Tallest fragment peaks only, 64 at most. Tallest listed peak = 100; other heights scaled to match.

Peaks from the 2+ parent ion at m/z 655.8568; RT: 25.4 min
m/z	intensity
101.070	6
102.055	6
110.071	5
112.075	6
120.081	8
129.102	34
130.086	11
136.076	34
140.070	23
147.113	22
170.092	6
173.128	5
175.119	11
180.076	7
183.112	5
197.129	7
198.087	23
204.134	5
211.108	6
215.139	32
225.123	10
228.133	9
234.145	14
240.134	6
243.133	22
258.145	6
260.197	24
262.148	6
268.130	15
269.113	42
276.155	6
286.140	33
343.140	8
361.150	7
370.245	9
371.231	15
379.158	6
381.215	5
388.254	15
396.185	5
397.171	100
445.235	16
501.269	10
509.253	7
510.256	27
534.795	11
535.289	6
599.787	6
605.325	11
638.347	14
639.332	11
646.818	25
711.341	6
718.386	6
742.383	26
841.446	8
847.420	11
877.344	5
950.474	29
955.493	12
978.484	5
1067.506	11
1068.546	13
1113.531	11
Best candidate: ELLNVHSANVSK
Match confidence: 99%
Observed mass: 1309.699 Da
Order not fixed by the main ion series: E1-L2, S7-N9
Ions assigned: 129.102 y1-H2O | 215.139 a2 | 742.383 y7 | 147.113 y1 | 243.133 b2 | 234.145 y2 | 955.493 y9 | 605.325 y6 | 534.795 y10(2+) | 847.420 b8-NH3 | 130.086 y1-NH3 | 225.123 b2-H2O | 501.269 y5-NH3 | 841.446 y8 | 102.055 a1 | 978.484 b9 | 110.071 immonium H

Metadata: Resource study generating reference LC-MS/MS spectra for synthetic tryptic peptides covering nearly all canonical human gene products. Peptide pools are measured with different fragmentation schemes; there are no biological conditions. Sample conditions: run type: standard. The method of fragmentation was HCD. The peptides are synthetic standards.